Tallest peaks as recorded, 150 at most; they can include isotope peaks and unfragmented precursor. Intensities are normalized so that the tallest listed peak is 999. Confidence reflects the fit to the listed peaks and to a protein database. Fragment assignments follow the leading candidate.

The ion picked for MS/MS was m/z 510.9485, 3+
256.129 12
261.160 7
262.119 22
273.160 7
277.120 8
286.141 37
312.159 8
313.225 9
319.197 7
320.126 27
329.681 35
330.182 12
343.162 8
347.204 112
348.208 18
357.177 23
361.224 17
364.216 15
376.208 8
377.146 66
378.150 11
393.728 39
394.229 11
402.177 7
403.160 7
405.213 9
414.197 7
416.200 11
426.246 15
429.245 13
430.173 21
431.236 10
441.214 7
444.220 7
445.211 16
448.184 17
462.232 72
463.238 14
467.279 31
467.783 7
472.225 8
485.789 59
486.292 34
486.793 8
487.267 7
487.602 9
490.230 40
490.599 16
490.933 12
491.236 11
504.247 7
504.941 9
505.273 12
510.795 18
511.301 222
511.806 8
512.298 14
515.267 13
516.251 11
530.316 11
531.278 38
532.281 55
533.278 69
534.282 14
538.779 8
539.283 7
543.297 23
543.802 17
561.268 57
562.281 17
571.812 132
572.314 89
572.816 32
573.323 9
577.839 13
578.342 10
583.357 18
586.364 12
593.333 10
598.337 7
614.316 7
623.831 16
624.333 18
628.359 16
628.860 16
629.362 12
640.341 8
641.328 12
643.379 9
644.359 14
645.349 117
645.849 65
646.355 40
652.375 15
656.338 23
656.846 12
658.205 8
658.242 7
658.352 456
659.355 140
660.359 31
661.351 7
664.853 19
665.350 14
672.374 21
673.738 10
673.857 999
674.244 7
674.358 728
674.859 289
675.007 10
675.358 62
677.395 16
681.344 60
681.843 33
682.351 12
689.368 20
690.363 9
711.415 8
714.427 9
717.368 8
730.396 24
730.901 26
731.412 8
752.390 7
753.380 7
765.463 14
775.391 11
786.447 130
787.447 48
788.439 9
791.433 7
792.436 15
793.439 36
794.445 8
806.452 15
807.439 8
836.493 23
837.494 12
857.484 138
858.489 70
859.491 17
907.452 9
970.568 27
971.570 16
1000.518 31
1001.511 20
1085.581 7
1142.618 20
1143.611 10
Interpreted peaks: 347.20 (y3 +ATR), 462.23 (y4 +D), 658.35 (y6 +PV), 329.68 (y6^2), 786.45 (y7 +K), 393.73 (y7^2), 857.48 (y8 +A), 429.25 (y8^2), 970.57 (y9 +L), 485.79 (y9^2), 543.30 (y10^2 +D), 1142.62 (y11 +G), 571.81 (y11^2), 645.35 (y12^2 +F), 673.86 (y13^2 +G), 730.40 (y14^2 +I), 487.27 (y14^3), 561.27 (b6), 444.22 (y4-H2O), 640.34 (y6-H2O), 641.33 (y6-NH3), 664.85 (y13-H2O^2), 656.34 (b7-H2O), 504.94 (precursor-H2O^3), 505.27 (precursor-NH3^3), 262.12 (int(GFG)), 286.14 (int(GDL)), 313.23 (int(LAK)), 320.13 (int(FGD)), 357.18 (int(GDLA)), 377.15 (int(GFGD)), 330.18 (y6^2+i), 348.21 (y3+i), 378.15 (int(GFGD)+i), 394.23 (y7^2+i), 463.24 (y4+i), 486.29 (y9^2+i), 486.79 (y9^2+2i), 487.60 (y14^3+i), 543.80 (y10^2+i), 572.31 (y11^2+i), 572.82 (y11^2+2i), 573.32 (y11^2+3i), 645.85 (y12^2+i), 646.36 (y12^2+2i), 659.36 (y6+i), 660.36 (y6+2i), 665.35 (y13-H2O^2+i), 674.36 (y13^2+i), 674.86 (y13^2+2i), 675.36 (y13^2+3i), 730.90 (y14^2+i), 787.45 (y7+i), 858.49 (y8+i), 859.49 (y8+2i), 971.57 (y9+i)
Best candidate: AIGFGDLAKPVDATR 99%
PTMs: none
Molecular formula: C68H111N19O21
Calculated monoisotopic mass: 1529.8202 Da
Error: +2.3 ppm
Bonds covered: 11 of 14
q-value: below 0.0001
Observed mass: 1529.824 Da
Order taken from the database: P10-V11, A13-R15

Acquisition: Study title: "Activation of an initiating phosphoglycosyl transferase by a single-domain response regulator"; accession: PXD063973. The sample under study is from Myxococcus xanthus DK 1622. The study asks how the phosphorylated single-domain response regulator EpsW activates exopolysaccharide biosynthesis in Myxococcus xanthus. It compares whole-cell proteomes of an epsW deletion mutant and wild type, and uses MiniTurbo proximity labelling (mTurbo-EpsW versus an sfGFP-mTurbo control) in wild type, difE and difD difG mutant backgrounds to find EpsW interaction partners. The sample: strain: DK1622 background; material: cells. Protease: trypsin. The mass spectrometer used was Orbitrap Exploris 480, with HCD as the fragmentation method.